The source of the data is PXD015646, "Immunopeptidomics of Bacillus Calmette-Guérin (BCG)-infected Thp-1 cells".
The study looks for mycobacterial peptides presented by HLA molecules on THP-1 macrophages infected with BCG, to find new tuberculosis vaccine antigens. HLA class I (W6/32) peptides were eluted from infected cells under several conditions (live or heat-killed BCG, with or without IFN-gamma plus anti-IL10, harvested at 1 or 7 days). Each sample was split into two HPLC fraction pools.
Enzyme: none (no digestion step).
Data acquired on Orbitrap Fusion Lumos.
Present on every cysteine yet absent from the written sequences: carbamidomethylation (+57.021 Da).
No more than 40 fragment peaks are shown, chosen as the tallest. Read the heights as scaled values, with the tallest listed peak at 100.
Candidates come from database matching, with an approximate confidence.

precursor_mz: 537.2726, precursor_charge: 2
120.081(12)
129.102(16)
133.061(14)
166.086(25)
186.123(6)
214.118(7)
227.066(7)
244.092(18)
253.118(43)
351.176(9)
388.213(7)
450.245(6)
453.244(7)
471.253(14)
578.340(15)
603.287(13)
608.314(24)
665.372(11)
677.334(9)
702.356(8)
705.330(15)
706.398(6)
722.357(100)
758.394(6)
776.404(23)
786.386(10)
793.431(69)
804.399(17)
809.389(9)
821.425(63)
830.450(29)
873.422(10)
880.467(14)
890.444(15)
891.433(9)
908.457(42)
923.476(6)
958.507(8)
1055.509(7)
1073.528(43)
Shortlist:
#1 DQKVHNVSF [0.99]
Chemical formula: C47H72N14O15; Error: +0.5 ppm; Explained intensity: 75%; Precursor neutral mass: 1072.531 Da; Order not shown by the fragments: none
Annotated peaks:
120.081(12) imm F
129.102(16) ?
133.061(14) ?
166.086(25) y1
186.123(6) internal NV-CO
214.118(7) internal NV
227.066(7) b2-NH3
244.092(18) b2
253.118(43) y2
351.176(9) internal VHN
388.213(7) ?
450.245(6) internal VHNV
453.244(7) b4-H2O
471.253(14) b4
578.340(15) ?
603.287(13) y5
608.314(24) b5
665.372(11) ?
677.334(9) ?
702.356(8) y6
705.330(15) b6-NH3
706.398(6) ?
722.357(100) b6
758.394(6) ?
776.404(23) ?
786.386(10) ?
793.431(69) a7
804.399(17) b7-NH3
809.389(9) ?
821.425(63) b7
830.450(29) y7
873.422(10) ?
880.467(14) a8
890.444(15) b8-H2O
891.433(9) b8-NH3
908.457(42) b8
923.476(6) ?
958.507(8) y8
1055.509(7) ?
1073.528(43) ?